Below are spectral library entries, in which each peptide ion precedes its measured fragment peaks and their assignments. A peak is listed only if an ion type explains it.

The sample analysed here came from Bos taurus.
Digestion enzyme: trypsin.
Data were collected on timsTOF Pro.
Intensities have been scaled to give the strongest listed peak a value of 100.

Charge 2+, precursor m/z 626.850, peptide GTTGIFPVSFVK
299.140	9	b4-H2O
317.146	5	b4
393.254	4	y3
412.220	9	b5-H2O
430.234	6	b5
431.231	4	int(FPVS)
480.289	10	y4
547.811	6	y10²⁺
577.302	4	b6
579.349	3	y5
617.846	4	precursor-H2O²⁺
676.402	73	y6
823.472	100	y7
936.559	6	y8
993.574	15	y9
1094.633	5	y10
Estimated confidence: high, 99%

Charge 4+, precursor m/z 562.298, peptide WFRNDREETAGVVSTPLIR
288.206	6	y2
291.196	3	y5-H2O²⁺
401.293	5	y3
498.341	65	y4
549.930	5	b14³⁺
557.790	2	precursor-H2O⁴⁺
558.048	2	precursor-NH3⁴⁺
567.264	4	b8²⁺
599.387	12	y5
604.288	3	b4
653.297	3	b10²⁺
669.391	4	y6-NH3
681.813	59	b11²⁺
686.421	43	y6
731.346	100	b12²⁺
780.876	18	b13²⁺
781.385	21	b13²⁺+i
785.486	7	y7
815.391	17	b14-H2O²⁺
815.892	19	b14-NH3²⁺
824.397	6	b14²⁺
865.909	4	b15-H2O²⁺
874.928	3	b15²⁺
Estimated confidence: high, 99%

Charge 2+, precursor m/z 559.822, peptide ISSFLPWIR
270.145	9	b3-H2O
474.276	7	y3
548.308	3	b5
571.336	100	y4
684.418	9	y5
831.487	28	y6
918.519	39	y7
1005.546	6	y8
Estimated confidence: high, 99%

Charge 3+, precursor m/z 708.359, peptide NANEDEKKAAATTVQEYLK
300.125	12	b3
423.258	10	y3
500.739	13	b9²⁺
527.746	19	b10-NH3²⁺
536.252	13	b10²⁺
562.773	21	b11-H2O²⁺
571.773	19	b11²⁺
622.295	20	b12²⁺
670.343	17	y18³⁺
672.833	13	b13²⁺
680.362	23	y5
702.352	37	precursor-H2O³⁺
702.684	100	precursor-NH3³⁺
725.918	18	y13²⁺
790.432	12	y14²⁺
880.476	44	y7
903.478	15	y16-H2O²⁺
912.474	11	y16²⁺
912.977	16	y16²⁺+i
969.486	28	y17²⁺
981.522	17	y8
1052.562	16	y9
Estimated confidence: high, 99%